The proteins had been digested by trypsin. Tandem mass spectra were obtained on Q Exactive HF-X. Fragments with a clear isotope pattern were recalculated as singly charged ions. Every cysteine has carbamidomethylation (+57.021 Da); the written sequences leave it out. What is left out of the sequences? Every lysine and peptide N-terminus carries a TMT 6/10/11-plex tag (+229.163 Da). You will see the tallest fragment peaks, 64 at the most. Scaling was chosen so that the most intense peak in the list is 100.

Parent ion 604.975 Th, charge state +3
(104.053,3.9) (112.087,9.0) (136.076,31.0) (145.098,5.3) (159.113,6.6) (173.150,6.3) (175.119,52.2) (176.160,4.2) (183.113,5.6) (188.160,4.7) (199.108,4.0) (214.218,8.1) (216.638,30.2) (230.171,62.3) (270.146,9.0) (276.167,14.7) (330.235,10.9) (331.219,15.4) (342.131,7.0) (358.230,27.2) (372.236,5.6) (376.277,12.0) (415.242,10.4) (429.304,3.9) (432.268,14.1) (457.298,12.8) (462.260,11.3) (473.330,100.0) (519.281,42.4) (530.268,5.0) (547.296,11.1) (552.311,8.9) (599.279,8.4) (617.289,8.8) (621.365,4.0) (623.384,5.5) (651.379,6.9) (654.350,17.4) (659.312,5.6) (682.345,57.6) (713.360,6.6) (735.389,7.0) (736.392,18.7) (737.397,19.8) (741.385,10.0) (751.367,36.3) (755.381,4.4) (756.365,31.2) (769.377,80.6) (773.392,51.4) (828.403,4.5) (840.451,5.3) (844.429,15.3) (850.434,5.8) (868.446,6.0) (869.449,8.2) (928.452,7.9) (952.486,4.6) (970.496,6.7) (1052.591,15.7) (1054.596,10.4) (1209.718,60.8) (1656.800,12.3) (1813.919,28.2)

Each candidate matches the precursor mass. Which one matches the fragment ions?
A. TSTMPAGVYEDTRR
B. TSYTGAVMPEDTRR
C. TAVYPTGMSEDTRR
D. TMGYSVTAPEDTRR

Answer D: TMGYSVTAPEDTRR. The b and y ion matches total 5 for A, 6 for B, 5 for C and 12 for D.

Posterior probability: 90%
Also possible: TMGYSVTAPEDRTR 5%
Peak annotations for the leading candidate:
175.119 y_1
432.268 y_3
216.638 y_3²⁺
547.296 y_4
773.392 y_6
844.429 y_7
331.219 b_1
462.260 b_2
519.281 b_3
682.345 b_4
769.377 b_5
868.446 b_6
415.242 y_3-NH3
530.268 y_4-NH3
659.312 y_5-NH3
755.381 y_6-H2O
756.365 y_6-NH3
928.452 y_8-NH3
751.367 b_5-H2O
850.434 b_6-H2O
654.350 a_4
741.385 a_5
840.451 a_6
270.146 int TAP
342.131 int PED
599.279 int PEDTR
104.053 immonium M
112.087 immonium R-NH3
136.076 immonium Y
230.171 cleaved tag